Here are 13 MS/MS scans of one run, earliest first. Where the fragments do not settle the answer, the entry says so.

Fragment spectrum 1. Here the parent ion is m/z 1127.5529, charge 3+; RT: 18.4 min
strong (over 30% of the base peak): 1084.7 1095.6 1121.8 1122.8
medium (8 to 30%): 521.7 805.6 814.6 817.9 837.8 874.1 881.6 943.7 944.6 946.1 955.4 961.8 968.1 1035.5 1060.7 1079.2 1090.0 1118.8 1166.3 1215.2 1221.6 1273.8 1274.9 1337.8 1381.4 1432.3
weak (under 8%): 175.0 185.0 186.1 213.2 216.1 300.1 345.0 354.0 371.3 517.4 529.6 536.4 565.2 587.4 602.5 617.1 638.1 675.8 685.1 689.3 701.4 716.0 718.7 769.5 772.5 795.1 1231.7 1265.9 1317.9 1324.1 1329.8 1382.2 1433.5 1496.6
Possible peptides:
1. LSSTETSQSQSSHEEFRQEVTGSSAVSPIRK with an M+1 precursor (0.90)
Chemical formula: C139H227N43O55
Theoretical neutral mass: 3378.6288 Da
Explained intensity: 32%
Backbone bonds with an ion: 11 of 30
Protein match: Connector enhancer of kinase suppressor of ras 2 (Cnksr2, Q80YA9)
Fragment assignments:
* 371.3 = b4-H2O+
* 881.6 = y16++
* 944.6 = y9+
* 946.1 = y17++
* 961.8 = b17++
* 1060.7 = y29+++
* 1079.2 = y19++
* 1084.7 = y11-H2O+
* 1090.0 = b19++
* 1166.3 = y21++
* 1273.8 = y23++
* 1337.8 = y24++
* 1381.4 = y25++

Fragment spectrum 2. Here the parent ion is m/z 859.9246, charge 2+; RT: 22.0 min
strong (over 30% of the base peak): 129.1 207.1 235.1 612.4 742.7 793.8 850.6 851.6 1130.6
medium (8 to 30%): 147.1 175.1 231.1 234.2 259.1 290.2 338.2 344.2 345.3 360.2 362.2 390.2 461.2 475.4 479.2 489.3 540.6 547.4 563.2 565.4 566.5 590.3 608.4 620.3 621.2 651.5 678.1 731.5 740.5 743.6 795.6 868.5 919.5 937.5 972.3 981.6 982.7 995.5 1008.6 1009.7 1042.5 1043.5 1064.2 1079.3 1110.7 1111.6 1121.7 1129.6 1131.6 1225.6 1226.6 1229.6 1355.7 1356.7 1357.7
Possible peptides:
1. SFEDEEIQKHLQSK with an M+1 precursor (0.99)
Chemical formula: C74H116N20O27
Theoretical neutral mass: 1716.8319 Da
Explained intensity: 49%
Backbone bonds with an ion: 12 of 13
Protein match: A-kinase anchor protein 8 (Akap8, Q9DBR0)
Fragment assignments:
* 129.1 = y1-H2O+
* 147.1 = y1+
* 207.1 = a2+
* 234.2 = y2+
* 235.1 = b2+
* 362.2 = y3+
* 461.2 = b4-H2O+
* 475.4 = y4+
* 479.2 = b4+
* 590.3 = b5-H2O+
* 608.4 = b5+
* 612.4 = y5+
* 620.3 = y10++
* 678.1 = y11++
* 740.5 = y6+
* 742.7 = y12++
* 850.6 = precursor-H2O++
* 868.5 = y7+
* 981.6 = y8+
* 982.7 = y8+ 13C
* 1110.7 = y9+
* 1111.6 = y9+ 13C
* 1225.6 = b10-H2O+
* 1226.6 = b10-NH3+
* 1356.7 = b11+

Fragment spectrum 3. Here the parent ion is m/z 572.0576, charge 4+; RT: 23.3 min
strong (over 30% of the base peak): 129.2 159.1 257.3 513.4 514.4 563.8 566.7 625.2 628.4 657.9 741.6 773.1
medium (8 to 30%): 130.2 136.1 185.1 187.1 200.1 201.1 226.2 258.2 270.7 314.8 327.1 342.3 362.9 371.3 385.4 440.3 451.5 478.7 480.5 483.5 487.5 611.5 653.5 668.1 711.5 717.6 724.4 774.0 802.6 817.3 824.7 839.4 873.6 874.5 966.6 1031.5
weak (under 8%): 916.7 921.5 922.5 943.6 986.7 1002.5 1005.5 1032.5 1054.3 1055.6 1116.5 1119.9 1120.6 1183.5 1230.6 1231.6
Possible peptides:
1. SVKPQLAQGRSS[+79.9663]PQLDPLRK (0.80)
2. SVKPQLAQGRS[+79.9663]SPQLDPLRK (0.20)
Localization is not certain.
Protein match: Protein LSM14 homolog A (Lsm14a, Q8K2F8)
Fragment assignments for the leading candidate:
* 129.2 = y1-H2O+
* 159.1 = a2+
* 187.1 = b2+
* 257.3 = y4++
* 270.7 = b5++
* 314.8 = y5++
* 362.9 = b7++
* 371.3 = y6++
* 478.7 = y12+++
* 513.4 = y4+
* 514.4 = y4+ 13C
* 628.4 = y5+
* 653.5 = b6+
* 657.9 = y17+++
* 717.6 = y12++
* 741.6 = y6+
* 773.1 = b14++
* 817.3 = y14++
* 824.7 = y15-H3PO4++
* 873.6 = y15++
* 966.6 = y8+
* 1116.5 = y9-NH3+

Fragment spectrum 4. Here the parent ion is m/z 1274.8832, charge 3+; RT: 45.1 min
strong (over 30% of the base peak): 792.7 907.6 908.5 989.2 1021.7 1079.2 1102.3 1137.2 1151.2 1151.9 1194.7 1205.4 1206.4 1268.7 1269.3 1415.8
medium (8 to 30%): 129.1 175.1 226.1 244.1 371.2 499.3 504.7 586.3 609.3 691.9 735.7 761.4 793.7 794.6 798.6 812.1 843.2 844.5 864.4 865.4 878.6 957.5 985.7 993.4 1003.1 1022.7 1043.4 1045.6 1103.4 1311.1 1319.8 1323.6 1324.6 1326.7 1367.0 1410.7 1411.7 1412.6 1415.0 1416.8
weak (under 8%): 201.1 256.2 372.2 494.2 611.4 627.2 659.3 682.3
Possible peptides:
1. AAIDKSYDKPMVDDDDEGMETLEEDTEESSRSGR with an M+2 precursor (0.90)
Chemical formula: C153H242N42O68S2
Theoretical neutral mass: 3819.6211 Da
Explained intensity: 26%
Backbone bonds with an ion: 14 of 33
Protein match: Partitioning defective 3 homolog (Pard3, Q99NH2)
Fragment assignments:
* 175.1 = y1+
* 256.2 = b3+
* 371.2 = b4+
* 499.3 = b5+
* 504.7 = y9++
* 586.3 = b6+
* 627.2 = y11++
* 682.3 = y12-H2O++
* 761.4 = y7-NH3+
* 798.6 = y14++
* 864.4 = b8+
* 907.6 = y8+
* 908.5 = y8+ 13C
* 1021.7 = y18++
* 1079.2 = y19++ or y28+++
* 1151.2 = y30+++
* 1319.8 = b12+
* 1367.0 = y24++
* 1415.0 = y25++

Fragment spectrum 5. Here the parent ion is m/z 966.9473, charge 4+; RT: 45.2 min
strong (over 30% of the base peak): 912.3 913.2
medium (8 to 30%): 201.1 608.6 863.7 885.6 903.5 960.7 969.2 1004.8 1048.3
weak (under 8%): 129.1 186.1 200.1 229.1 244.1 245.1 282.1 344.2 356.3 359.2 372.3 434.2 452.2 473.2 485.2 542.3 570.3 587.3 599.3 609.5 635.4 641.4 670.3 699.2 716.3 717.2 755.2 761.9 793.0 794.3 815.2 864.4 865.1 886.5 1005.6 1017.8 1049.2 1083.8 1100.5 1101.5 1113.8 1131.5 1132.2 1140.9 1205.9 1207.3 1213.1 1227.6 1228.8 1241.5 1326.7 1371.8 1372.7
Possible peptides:
1. DLDENEVERPEEENASANPPSGIEEEAAENGVAKPK with an M+1 precursor (0.40)
2. DLDENEVERPEEENASANPPSGIEEEAAEN[+0.9840]GVAKPK (0.20)
3. DLDENEVERPEEENASAN[+0.9840]PPSGIEEEAAENGVAKPK (0.10)
4. DLDENEVER[+0.9840]PEEENASANPPSGIEEEAAENGVAKPK (0.10)
Fragment assignments for the leading candidate:
* 129.1 = y1-H2O+
* 201.1 = a2+
* 229.1 = b2+
* 244.1 = y2+
* 344.2 = b3+
* 372.3 = y3+
* 473.2 = b4+
* 542.3 = y5+
* 570.3 = b5-NH3+
* 587.3 = b5+
* 599.3 = y6+
* 608.6 = y18+++
* 716.3 = b6+
* 717.2 = b6+ 13C
* 793.0 = b13++
* 863.7 = y17++
* 885.6 = b15++
* 903.5 = y18-NH3++ or y18-H2O++
* 912.3 = y18++
* 960.7 = y19-NH3++
* 969.2 = y19++
* 1004.8 = y20++
* 1048.3 = y21++
* 1083.8 = y22++
* 1100.5 = b9+
* 1101.5 = b9+ 13C
* 1326.7 = b11+

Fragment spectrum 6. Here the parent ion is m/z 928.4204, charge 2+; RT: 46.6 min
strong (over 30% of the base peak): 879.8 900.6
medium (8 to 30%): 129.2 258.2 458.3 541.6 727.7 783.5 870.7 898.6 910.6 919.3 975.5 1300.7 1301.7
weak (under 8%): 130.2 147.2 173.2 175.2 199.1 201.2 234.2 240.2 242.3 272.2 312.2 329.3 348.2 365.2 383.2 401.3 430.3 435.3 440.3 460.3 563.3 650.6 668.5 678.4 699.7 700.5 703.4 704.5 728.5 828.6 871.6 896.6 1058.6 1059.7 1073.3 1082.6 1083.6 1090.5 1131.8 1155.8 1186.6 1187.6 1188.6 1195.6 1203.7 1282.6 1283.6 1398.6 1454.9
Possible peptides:
1. KESLPLDLS[+79.9663]DDQSNSK (0.95)
Chemical formula: C73H123N20O34P
Theoretical neutral mass: 1854.8248 Da
Precursor mass error: +0.8 ppm
Explained intensity: 49%
Backbone bonds with an ion: 11 of 15
Protein match: Nuclear valosin-containing protein-like (Nvl, Q9DBY8)
Fragment assignments:
* 129.2 = y1-H2O+
* 147.2 = y1+
* 234.2 = y2+
* 240.2 = b2-H2O+
* 258.2 = b2+
* 348.2 = y3+
* 430.3 = a4+
* 435.3 = y4+
* 440.3 = b4-H2O+
* 458.3 = b4+
* 563.3 = y5+
* 668.5 = b6+
* 678.4 = y6+
* 783.5 = b7+
* 879.8 = precursor-H3PO4++
* 896.6 = b8+
* 919.3 = precursor-H2O++
* 975.5 = y9-H3PO4+
* 1073.3 = y9+
* 1090.5 = y10-H3PO4+
* 1195.6 = b11-H3PO4+
* 1203.7 = y11-H3PO4+
* 1300.7 = y12-H3PO4+
* 1398.6 = y12+

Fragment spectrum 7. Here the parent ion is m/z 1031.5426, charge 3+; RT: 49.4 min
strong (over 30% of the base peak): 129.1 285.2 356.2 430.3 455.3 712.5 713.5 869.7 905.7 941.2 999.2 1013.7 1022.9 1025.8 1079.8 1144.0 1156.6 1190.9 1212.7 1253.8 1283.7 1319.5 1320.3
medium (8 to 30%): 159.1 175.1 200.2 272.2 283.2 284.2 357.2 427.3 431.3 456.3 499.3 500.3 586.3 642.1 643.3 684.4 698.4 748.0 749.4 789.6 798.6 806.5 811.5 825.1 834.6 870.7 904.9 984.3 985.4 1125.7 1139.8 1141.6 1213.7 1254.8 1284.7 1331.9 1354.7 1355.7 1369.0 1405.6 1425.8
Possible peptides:
1. GVQAVMGYKPGHGLVTAAAASAENVPGKPWK with an M+1 precursor (0.95)
Chemical formula: C139H219N39O39S
Theoretical neutral mass: 3090.6073 Da
Explained intensity: 68%
Backbone bonds with an ion: 19 of 30
Protein match: Large subunit GTPase 1 homolog (Lsg1, Q3UM18)
Fragment assignments:
* 129.1 = a2+ or y1-H2O+
* 159.1 = imm W
* 285.2 = b3+
* 356.2 = b4+
* 357.2 = b4+ 13C
* 427.3 = a5+
* 430.3 = y3+
* 431.3 = y3+ 13C
* 455.3 = b5+
* 456.3 = b5+ 13C
* 586.3 = b6+
* 642.1 = b13++
* 643.3 = b7+
* 698.4 = b14++
* 712.5 = y6+
* 713.5 = y6+ 13C
* 748.0 = b15++
* 789.6 = b16-H2O++
* 798.6 = b16++
* 806.5 = b8+
* 811.5 = y7+
* 825.1 = b17-H2O++
* 869.7 = b18++
* 904.9 = b19++
* 905.7 = y18++
* 984.3 = b21++
* 1079.8 = y22++
* 1125.7 = y10+
* 1144.0 = y23++
* 1190.9 = b25++
* 1212.7 = y11+
* 1213.7 = y11+ 13C
* 1253.8 = y25++
* 1283.7 = y12+
* 1284.7 = y12+ 13C
* 1319.5 = y26++
* 1331.9 = b28++
* 1354.7 = y13+
* 1355.7 = y13+ 13C
* 1369.0 = y27++
* 1425.8 = y14+

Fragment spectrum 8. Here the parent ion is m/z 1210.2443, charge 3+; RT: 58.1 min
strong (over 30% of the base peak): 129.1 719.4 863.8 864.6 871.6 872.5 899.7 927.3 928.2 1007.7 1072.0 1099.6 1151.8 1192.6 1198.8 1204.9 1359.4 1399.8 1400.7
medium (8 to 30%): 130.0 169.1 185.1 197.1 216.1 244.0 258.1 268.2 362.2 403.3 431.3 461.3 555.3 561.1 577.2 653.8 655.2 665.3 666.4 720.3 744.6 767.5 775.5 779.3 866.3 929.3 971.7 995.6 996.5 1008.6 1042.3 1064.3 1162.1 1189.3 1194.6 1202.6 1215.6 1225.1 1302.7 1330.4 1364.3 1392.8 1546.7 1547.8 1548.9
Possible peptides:
1. APVYSFFTGEGTGKENEAQQSPSPNTALSAAQSQK with an M+1 precursor (0.50)
2. APVYSFFTGEGTGKEN[+0.9840]EAQQSPSPNTALSAAQSQK (0.25)
3. APVYSFFTGEGTGKENEAQ[+0.9840]QSPSPNTALSAAQSQK (0.10)
4. APVYSFFTGEGTGKENEAQQ[+0.9840]SPSPNTALSAAQSQK (0.05)
A deamidated peptide is hard to tell from a heavier isotope of the unmodified one.
Fragment assignments for the leading candidate:
* 129.1 = y1-H2O+
* 169.1 = b2+
* 268.2 = b3+
* 362.2 = y3+
* 403.3 = a4+
* 431.3 = b4+
* 561.1 = y5+
* 665.3 = b6+
* 719.4 = y7+
* 720.3 = y7+ 13C
* 871.6 = y17++
* 1007.7 = b19++
* 1099.6 = b10+
* 1215.6 = y12+
* 1302.7 = y13+
* 1399.8 = y14+
* 1546.7 = y30-H2O++

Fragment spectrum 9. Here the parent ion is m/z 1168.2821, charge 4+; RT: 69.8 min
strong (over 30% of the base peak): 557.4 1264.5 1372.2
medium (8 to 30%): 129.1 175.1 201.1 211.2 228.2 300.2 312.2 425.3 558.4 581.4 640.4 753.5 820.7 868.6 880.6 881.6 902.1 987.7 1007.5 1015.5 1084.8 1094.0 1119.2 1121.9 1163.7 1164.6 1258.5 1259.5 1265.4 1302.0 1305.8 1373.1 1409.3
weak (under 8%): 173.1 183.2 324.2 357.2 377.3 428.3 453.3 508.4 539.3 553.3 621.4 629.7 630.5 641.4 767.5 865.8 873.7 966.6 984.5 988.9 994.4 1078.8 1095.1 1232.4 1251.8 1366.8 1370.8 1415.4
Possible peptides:
1. TVVKEPLLPPDDDTRDN[+0.9840]VYYYDEEGGGEEDQDFDLSQLHR (0.35)
2. TVVKEPLLPPDDDTRDNVYYYDEEGGGEEDQDFDLSQLHR with an M+1 precursor (0.30)
3. TVVKEPLLPPDDDTR[+0.9840]DNVYYYDEEGGGEEDQDFDLSQLHR (0.20)
Fragment assignments for the leading candidate:
* 173.1 = a2+
* 175.1 = y1+
* 183.2 = b2-H2O+
* 201.1 = b2+
* 300.2 = b3+
* 312.2 = y2+
* 377.3 = y6++
* 425.3 = y3+
* 428.3 = b4+
* 508.4 = y8++
* 539.3 = b5-H2O+
* 553.3 = y4+
* 557.4 = b5+
* 558.4 = b5+ 13C
* 640.4 = y5+
* 753.5 = y6+
* 767.5 = b7+
* 868.6 = y7+
* 873.7 = y15++
* 880.6 = b8+
* 881.6 = b8+ 13C
* 902.1 = y16++
* 966.6 = y17++
* 1015.5 = y8+
* 1251.8 = y21++
* 1258.5 = y10+ or y32-H2O+++
* 1264.5 = y32+++
* 1302.0 = y33+++
* 1305.8 = b22++
* 1372.2 = y35+++

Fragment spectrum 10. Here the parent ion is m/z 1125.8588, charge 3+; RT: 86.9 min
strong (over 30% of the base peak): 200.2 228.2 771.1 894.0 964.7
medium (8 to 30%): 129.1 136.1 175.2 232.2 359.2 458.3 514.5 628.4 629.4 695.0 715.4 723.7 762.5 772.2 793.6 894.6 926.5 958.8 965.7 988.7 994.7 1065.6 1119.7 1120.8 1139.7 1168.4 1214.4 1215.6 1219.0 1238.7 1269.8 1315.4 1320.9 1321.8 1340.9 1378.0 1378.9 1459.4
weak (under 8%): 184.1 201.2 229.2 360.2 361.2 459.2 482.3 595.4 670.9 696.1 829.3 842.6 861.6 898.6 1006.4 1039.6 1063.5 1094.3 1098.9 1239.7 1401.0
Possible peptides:
1. NIMVYNCTTGSTNPFHWGEVEYHVISTFK with an M+1 precursor (0.70)
2. NIMVYNCTTGSTN[+0.9840]PFHWGEVEYHVISTFK (0.15)
A deamidated peptide is hard to tell from a heavier isotope of the unmodified one.
Protein match: Fatty acyl-CoA reductase 1 (Far1, Q922J9)
Fragment assignments for the leading candidate:
* 129.1 = y1-H2O+
* 136.1 = imm Y
* 200.2 = a2+
* 228.2 = b2+
* 359.2 = b3+
* 360.2 = b3+ 13C
* 458.3 = b4+
* 482.3 = y4+
* 595.4 = y5+
* 894.6 = b23+++
* 988.7 = y16++
* 994.7 = y8+
* 1006.4 = y26+++
* 1119.7 = precursor-H2O+++
* 1139.7 = y19++
* 1168.4 = y20++
* 1219.0 = y21++
* 1320.9 = y23++
* 1378.0 = y24++
* 1459.4 = y25++

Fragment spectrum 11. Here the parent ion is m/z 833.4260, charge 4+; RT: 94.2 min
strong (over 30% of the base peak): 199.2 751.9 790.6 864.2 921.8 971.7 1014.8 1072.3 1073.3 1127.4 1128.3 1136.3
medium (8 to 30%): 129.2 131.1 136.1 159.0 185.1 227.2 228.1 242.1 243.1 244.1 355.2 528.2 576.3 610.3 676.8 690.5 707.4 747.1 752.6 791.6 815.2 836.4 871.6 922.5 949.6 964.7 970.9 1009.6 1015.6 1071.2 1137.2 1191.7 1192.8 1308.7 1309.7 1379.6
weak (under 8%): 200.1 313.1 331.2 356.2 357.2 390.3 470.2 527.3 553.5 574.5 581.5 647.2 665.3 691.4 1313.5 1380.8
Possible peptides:
1. IVKPNGEKPDEFESGISQALLELEMNSDLK (0.90)
Chemical formula: C145H236N36O51S
Theoretical neutral mass: 3329.6701 Da
Precursor mass error: +1.4 ppm
Explained intensity: 17%
Backbone bonds with an ion: 6 of 29
Fragment assignments:
* 129.2 = y1-H2O+
* 185.1 = a2+
* 242.1 = y2-H2O+
* 313.1 = a3+
* 357.2 = y3-H2O+
* 576.3 = y5+
* 610.3 = b17+++
* 707.4 = y6+
* 751.9 = b21+++
* 836.4 = y7+
* 949.6 = y8+
* 1127.4 = b21++ or y20++
* 1191.7 = y10+ or b22++

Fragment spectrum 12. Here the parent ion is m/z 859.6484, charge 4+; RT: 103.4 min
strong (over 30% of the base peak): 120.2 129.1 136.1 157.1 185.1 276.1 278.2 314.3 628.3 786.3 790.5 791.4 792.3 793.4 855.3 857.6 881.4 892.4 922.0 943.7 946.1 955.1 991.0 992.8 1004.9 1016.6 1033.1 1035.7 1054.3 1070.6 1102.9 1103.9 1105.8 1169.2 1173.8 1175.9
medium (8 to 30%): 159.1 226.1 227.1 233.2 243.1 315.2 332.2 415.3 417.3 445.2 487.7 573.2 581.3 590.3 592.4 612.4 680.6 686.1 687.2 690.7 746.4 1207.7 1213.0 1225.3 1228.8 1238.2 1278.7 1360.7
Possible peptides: none found

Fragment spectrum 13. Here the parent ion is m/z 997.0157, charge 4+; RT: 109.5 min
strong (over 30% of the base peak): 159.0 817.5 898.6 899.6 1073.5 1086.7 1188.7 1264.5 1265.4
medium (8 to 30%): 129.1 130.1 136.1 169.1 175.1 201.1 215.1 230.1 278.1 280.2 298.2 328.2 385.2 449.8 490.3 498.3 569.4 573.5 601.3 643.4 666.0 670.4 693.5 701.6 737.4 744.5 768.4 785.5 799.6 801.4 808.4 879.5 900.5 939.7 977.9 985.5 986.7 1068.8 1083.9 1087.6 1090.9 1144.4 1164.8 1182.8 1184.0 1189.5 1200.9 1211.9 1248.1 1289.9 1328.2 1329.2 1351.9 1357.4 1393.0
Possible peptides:
1. KGGVTSAPQNGFWAVSLWYGKEYWALTSPMTALPLR with an M+2 precursor (0.95)
Chemical formula: C187H276N46O49S
Theoretical neutral mass: 3982.0240 Da
Explained intensity: 44%
Backbone bonds with an ion: 17 of 35
Protein match: Zinc finger protein RFP (Trim27, Q62158)
Fragment assignments:
* 136.1 = imm Y
* 159.0 = imm W
* 169.1 = b2-NH3+
* 175.1 = y1+
* 215.1 = a3+
* 385.2 = y3+
* 449.8 = y8++
* 498.3 = y4+
* 569.4 = y5+
* 601.3 = b7+
* 666.0 = b13++
* 670.4 = y6+
* 701.6 = b14++
* 799.6 = y20+++
* 801.4 = y7+
* 808.4 = b9-H2O+
* 898.6 = y8+
* 899.6 = y8+ 13C
* 985.5 = y9+
* 1086.7 = y10+
* 1087.6 = y10+ 13C
* 1182.8 = b22++
* 1264.5 = b23++
* 1357.4 = b24++
* 1393.0 = b25++

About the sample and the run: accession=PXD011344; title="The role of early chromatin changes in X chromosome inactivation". Taxonomy: Mus musculus. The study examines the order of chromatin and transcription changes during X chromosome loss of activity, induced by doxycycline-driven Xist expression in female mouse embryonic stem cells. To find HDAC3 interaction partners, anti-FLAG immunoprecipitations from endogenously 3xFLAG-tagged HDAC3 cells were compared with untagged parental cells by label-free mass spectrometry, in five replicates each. Sample details: strain: TX1072 female embryonic stem cell line or derived clone; material: embryonic stem cell nuclear extract; extract: anti-FLAG immunoprecipitation, on-bead digest. Protease: trypsin. The fragmentation method was HCD, and the measurements were made on Orbitrap Fusion. Fragments were measured at unit resolution, so match them within 0.5 m/z.